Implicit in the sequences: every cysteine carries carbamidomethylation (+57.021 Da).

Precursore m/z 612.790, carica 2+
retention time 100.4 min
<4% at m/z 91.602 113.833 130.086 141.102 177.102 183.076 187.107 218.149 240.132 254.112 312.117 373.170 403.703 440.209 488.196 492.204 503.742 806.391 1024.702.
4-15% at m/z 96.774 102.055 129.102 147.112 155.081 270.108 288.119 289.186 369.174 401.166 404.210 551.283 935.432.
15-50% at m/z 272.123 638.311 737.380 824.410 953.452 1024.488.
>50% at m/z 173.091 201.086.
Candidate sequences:
* AEAESVSFDAAK, 99%
PTMs: none
Formula: C52H81N13O21
Matched intensity: 89%
Bond coverage: 10 of 11
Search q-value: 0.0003
Residues the ladder does not order: A1-E2
Ions assigned: 201.086 [b2], 173.091 [a2], 824.410 [y8], 1024.488 [y10], 638.311 [y6], 953.452 [y9], 272.123 [b3], 737.380 [y7], 102.055 [imm E], 289.186 [y3], 551.283 [y5], 404.210 [y4], 288.119 [internal AES], 401.166 [b4], 129.102 [y1-H2O], 270.108 [internal AES-H2O], 147.112 [y1], 218.149 [y2], 373.170 [a4], 183.076 [b2-H2O], 403.703 [y8-H2O 2+], 503.742 [y10-H2O 2+], 254.112 [b3-H2O], 187.107 [internal SV], 488.196 [b5], 130.086 [y1-NH3]

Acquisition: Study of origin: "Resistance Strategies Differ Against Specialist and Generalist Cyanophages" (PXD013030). Recorded for this sample: organism: Synechococcus; treatment: cyanophage infection. The enzyme used for digestion was trypsin. Fragmentation by HCD; spectra measured on Q Exactive.